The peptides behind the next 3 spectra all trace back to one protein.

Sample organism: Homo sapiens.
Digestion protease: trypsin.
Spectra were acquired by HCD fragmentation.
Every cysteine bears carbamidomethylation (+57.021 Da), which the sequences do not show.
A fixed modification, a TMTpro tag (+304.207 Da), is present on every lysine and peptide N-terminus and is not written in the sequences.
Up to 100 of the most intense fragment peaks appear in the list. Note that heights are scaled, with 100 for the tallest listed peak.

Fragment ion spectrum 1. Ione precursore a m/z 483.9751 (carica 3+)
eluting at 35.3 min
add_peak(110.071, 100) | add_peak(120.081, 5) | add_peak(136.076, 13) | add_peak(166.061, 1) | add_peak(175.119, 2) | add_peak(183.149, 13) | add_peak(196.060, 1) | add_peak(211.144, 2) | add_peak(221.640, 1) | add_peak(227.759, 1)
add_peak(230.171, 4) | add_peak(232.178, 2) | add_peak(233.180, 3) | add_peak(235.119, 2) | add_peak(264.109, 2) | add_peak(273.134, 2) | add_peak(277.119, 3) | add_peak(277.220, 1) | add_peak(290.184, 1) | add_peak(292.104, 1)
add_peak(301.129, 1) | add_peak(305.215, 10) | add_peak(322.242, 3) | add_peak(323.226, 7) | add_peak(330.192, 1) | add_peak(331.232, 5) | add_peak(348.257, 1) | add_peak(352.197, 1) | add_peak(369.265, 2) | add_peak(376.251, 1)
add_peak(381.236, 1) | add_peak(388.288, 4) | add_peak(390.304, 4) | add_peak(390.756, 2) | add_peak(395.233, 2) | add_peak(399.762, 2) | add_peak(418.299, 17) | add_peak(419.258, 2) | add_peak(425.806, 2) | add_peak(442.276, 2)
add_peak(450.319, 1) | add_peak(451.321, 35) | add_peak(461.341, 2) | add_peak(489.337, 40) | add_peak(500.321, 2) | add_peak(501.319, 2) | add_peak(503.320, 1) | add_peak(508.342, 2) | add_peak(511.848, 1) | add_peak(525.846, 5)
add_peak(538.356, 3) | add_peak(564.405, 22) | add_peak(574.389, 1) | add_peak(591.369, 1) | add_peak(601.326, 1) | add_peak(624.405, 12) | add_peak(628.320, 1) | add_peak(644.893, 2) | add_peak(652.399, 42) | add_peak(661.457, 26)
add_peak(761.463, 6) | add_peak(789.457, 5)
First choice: LAYHPLK
How sure: 0.99
Ions assigned:
451.321	y(1)
564.405	y(2)
661.457	y(3)
331.232	y(3)++
399.762	y(4)++
418.299	b(1)
489.337	b(2)
652.399	b(3)
789.457	b(4)
395.233	b(4)++
390.304	a(1)
461.341	a(2)
624.405	a(3)
761.463	a(4)
183.149	internal-PL-CO
211.144	internal-PL
235.119	internal-HP
273.134	internal-YH-CO
301.129	internal-YH
110.071	immonium H
136.076	immonium Y
305.215	tag ion

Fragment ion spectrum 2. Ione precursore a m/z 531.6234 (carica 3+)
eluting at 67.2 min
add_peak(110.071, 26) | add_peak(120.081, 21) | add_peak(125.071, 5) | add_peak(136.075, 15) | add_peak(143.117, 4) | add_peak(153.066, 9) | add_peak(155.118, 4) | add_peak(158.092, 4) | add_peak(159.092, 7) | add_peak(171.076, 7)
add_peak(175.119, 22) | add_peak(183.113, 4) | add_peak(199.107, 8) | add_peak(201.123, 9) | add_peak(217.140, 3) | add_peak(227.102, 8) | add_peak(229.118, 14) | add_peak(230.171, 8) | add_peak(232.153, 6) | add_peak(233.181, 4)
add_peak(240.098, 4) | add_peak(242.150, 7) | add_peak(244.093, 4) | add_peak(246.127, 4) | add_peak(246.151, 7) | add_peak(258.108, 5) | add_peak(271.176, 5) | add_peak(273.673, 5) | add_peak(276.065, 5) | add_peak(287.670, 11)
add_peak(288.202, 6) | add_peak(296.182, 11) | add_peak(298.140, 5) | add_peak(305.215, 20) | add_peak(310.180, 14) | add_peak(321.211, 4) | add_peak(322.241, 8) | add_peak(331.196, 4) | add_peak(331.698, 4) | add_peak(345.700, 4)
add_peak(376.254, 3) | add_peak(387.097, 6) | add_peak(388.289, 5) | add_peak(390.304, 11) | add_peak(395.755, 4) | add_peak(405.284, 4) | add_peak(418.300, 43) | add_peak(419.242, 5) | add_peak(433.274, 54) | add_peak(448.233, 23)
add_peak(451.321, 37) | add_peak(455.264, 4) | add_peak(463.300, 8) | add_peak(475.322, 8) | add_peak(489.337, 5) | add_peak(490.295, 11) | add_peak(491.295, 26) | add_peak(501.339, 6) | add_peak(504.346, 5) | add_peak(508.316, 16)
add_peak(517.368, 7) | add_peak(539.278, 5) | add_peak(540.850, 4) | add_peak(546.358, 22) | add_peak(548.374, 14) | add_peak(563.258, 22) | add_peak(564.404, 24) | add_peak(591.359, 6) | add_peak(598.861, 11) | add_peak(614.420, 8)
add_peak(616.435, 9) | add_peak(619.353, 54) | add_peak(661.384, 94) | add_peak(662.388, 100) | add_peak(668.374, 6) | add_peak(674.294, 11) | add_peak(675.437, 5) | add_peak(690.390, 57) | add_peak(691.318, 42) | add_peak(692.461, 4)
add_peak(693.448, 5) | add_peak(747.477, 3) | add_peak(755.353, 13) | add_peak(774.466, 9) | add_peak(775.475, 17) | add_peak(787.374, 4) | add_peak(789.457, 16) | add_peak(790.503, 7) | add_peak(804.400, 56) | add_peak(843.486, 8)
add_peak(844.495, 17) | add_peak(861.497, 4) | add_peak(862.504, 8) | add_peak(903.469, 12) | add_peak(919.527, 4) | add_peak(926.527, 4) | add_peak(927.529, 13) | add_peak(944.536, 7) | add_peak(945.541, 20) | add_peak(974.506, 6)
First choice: WQAVLQDCIR
How sure: 0.99
Ions assigned:
175.119	y(1)
288.202	y(2)
448.233	y(3)
563.258	y(4)
691.318	y(5)
804.400	y(6)
903.469	y(7)
974.506	y(8)
491.295	b(1)
619.353	b(2)
690.390	b(3)
789.457	b(4)
158.092	y(1)-NH3
271.176	y(2)-NH3
674.294	y(5)-NH3
787.374	y(6)-NH3
463.300	a(1)
591.359	a(2)
662.388	a(3)
159.092	immonium W
305.215	tag ion

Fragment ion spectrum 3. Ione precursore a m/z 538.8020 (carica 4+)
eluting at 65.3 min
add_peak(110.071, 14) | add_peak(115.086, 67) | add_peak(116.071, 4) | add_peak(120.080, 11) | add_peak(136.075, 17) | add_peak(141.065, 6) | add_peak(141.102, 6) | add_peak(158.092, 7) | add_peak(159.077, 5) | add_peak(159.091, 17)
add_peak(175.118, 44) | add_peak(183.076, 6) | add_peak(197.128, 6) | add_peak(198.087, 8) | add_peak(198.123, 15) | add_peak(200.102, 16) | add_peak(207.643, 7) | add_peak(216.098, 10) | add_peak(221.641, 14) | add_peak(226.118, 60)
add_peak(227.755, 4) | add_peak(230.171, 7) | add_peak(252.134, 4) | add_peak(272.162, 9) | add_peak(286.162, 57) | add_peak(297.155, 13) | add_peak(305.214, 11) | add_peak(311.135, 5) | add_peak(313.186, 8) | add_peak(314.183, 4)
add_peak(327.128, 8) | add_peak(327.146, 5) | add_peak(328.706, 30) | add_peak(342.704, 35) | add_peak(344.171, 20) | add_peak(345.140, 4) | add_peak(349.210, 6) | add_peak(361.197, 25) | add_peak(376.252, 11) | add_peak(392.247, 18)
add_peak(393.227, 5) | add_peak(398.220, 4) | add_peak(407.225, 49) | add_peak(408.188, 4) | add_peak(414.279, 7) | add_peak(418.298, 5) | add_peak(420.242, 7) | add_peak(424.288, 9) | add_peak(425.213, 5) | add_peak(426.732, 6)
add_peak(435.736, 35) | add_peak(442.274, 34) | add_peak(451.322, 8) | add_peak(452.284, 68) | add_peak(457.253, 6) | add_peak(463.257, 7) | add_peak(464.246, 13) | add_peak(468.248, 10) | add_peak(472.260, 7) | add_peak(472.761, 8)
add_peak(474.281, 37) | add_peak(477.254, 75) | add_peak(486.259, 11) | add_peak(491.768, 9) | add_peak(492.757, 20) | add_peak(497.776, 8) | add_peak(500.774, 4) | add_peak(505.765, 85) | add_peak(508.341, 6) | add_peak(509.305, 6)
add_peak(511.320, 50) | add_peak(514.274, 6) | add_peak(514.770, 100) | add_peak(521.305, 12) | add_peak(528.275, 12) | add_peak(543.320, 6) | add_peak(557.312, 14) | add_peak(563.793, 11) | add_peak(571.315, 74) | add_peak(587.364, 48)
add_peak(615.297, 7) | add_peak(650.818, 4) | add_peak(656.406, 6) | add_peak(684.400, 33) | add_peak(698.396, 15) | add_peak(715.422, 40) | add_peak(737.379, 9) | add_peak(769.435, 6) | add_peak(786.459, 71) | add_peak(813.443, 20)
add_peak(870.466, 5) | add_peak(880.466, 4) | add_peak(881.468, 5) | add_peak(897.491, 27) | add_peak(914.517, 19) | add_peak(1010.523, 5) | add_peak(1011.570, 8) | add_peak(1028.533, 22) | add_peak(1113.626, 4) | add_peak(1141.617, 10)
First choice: HEIEGTGLPQAQLLWR
How sure: 0.99
Ions assigned:
175.118	y(1)
361.197	y(2)
474.281	y(3)
587.364	y(4)
715.422	y(5)
786.459	y(6)
914.517	y(7)
1011.570	y(8)
442.274	b(1)
221.641	b(1)++
571.315	b(2)
286.162	b(2)++
684.400	b(3)
342.704	b(3)++
813.443	b(4)
407.225	b(4)++
870.466	b(5)
435.736	b(5)++
486.259	b(6)++
1028.533	b(7)
514.770	b(7)++
1141.617	b(8)
158.092	y(1)-NH3
344.171	y(2)-NH3
457.253	y(3)-NH3
698.396	y(5)-NH3
769.435	y(6)-NH3
897.491	y(7)-NH3
497.776	y(8)-NH3++
398.220	b(4)-H2O++
426.732	b(5)-H2O++
477.254	b(6)-H2O++
1010.523	b(7)-H2O
505.765	b(7)-H2O++
414.279	a(1)
543.320	a(2)
656.406	a(3)
1113.626	a(8)
141.065	internal-GT-H2O
159.077	internal-GT
198.087	internal-GTG-H2O
198.123	internal-PQ-CO
200.102	internal-QA
216.098	internal-GTG
226.118	internal-PQ
272.162	internal-TGL
297.155	internal-PQA
313.186	internal-AQL
345.140	internal-EGTG
425.213	internal-PQAQ
110.071	immonium H
159.091	immonium W
305.214	tag ion

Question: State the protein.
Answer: Protein Niban 2 (NIBAN2, Q96TA1).

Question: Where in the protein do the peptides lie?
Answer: HEIEGTGLPQAQLLWR (46-61), WQAVLQDCIR (183-192), LAYHPLK (395-401).

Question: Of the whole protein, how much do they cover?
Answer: Coverage: 33 of 746 residues, 4%.